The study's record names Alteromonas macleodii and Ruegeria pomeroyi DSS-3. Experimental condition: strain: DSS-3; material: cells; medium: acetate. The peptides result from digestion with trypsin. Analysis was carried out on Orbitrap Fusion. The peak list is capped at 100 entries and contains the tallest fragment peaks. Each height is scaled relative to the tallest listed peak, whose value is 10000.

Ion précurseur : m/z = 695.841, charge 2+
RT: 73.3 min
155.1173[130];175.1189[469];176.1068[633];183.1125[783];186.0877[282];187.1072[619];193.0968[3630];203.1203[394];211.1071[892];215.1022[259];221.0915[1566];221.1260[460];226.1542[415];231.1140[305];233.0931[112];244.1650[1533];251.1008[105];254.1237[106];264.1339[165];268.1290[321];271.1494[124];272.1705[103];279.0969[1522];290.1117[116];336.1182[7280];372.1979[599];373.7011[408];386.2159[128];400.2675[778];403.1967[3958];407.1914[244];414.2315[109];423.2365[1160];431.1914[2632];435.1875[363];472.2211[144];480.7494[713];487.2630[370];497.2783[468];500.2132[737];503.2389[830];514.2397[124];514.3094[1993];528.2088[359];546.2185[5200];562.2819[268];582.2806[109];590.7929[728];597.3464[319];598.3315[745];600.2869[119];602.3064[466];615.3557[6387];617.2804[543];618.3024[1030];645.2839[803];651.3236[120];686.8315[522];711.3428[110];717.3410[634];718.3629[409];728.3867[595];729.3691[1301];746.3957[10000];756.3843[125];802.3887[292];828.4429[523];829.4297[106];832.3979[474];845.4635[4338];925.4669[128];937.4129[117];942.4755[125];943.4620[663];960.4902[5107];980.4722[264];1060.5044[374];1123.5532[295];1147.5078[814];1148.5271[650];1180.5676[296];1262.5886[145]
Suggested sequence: [Gln->pyro-Glu]-QVGYDVMTNRPK
Confidence: firm
Alternatives: none found
Modified residues: cyclisation to pyroglutamate on the N-terminus | Formula: C60H95N17O19S | Share of listed intensity explained: 88% | Species: Ruegeria pomeroyi | Order not fixed by the main ion series: Q1-V2, P11-K12
Fragment ions:
183.1125 a2
187.1072 int(DV-CO)
193.0968 b2-H2O
203.1203 int(VM-CO)
211.1071 b2
215.1022 int(DV)
221.0915 int(GY)
226.1542 y2-H2O
231.1140 int(VM)
233.0931 int(MT)
244.1650 y2
251.1008 b3-NH3
268.1290 b3
271.1494 int(NR)
279.0969 int(YD)
336.1182 int(GYD)
372.1979 int(TNR)
373.7011 y6++
400.2675 y3
403.1967 a4
414.2315 y7-H2O++
423.2365 y7++
431.1914 b4
435.1875 int(VGYD)
480.7494 y8++
497.2783 y4-NH3
503.2389 int(MTNR)
514.3094 y4
528.2088 b5-H2O
546.2185 b5
562.2819 y9++
582.2806 y10-NH3++
590.7929 y10++
597.3464 y5-H2O
598.3315 y5-NH3
615.3557 y5
645.2839 b6
686.8315 prec-H2O++
728.3867 y6-H2O
729.3691 y6-NH3
746.3957 y6
828.4429 y7-NH3
845.4635 y7
942.4755 y8-H2O
943.4620 y8-NH3
960.4902 y8
1123.5532 y9
1147.5078 b10
1180.5676 y10